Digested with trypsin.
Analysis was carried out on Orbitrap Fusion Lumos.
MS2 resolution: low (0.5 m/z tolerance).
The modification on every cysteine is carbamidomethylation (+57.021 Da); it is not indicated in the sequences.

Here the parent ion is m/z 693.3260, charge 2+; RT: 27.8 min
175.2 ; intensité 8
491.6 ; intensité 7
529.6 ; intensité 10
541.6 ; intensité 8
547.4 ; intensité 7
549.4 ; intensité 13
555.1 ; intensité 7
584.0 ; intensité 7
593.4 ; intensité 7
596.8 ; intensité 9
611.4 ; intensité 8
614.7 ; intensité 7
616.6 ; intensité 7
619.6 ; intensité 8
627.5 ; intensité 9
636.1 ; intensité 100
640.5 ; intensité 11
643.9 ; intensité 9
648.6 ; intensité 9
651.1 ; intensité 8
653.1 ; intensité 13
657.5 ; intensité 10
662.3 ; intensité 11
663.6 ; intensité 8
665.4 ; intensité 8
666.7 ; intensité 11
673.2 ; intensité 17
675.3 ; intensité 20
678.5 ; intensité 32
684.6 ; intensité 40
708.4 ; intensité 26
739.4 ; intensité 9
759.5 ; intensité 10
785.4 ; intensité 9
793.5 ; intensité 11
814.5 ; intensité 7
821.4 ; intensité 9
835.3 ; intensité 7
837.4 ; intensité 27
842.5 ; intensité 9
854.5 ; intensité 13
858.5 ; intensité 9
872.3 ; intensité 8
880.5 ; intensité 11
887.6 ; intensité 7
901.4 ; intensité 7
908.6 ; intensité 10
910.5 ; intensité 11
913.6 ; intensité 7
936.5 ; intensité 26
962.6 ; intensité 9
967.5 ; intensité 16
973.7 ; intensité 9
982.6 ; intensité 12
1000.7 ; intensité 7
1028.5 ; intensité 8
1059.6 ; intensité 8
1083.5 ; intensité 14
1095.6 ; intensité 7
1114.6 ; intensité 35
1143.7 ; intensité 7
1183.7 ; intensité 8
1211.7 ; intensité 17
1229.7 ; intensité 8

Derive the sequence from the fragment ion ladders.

The 2+ precursor ion, m/z 693.3260, has neutral mass 1384.637 Da.

y ladder, starting at 19.018 for water plus a proton, read from the C-terminus:
y1 175.2: +156.2 = R
y ion 549.4: +374.2 = an unread stretch
y ion 678.5: +129.1 = E
y ion 793.5: +115.0 = D
y ion 880.5: +87.0 = S
y ion 967.5: +87.0 = S
y ion 1114.6: +147.1 = F
From: last y ion; to: whole peptide (MH+); difference: 271.0 = a gap that may be D + R (this step gives no order)

b series (read from the N-terminus; start 1.007, a proton):
b ion 593.4: +592.4 = an unread stretch
b ion 708.4: +115.0 = D
b ion 837.4: +129.0 = E
b ion 936.5: +99.1 = V
b ion 1083.5: +147.0 = F
b ion 1211.7: +128.2 = K/Q
How far from the last b ion to MH+ minus water? 155.9 = R

Together the steps give [271.0 Da]FSSDEVF(K/Q)R, with each open stretch written as its mass.

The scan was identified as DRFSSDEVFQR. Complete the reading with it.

DR weighs 271.128, for the gap of 271.0.
The whole peptide comes to 1384.637 Da, against 1384.637 measured.

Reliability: almost certain
Annotated peaks: y10²⁺ (636.1); precursor-H2O²⁺ (684.6); y9 (1114.6); y5 (678.5); b7 (837.4); b8 (936.5); b6 (708.4); b10 (1211.7); y8 (967.5); b9 (1083.5); y4 (549.4); y6 (793.5); y7 (880.5); a10 (1183.7); y1 (175.2); b5 (593.4)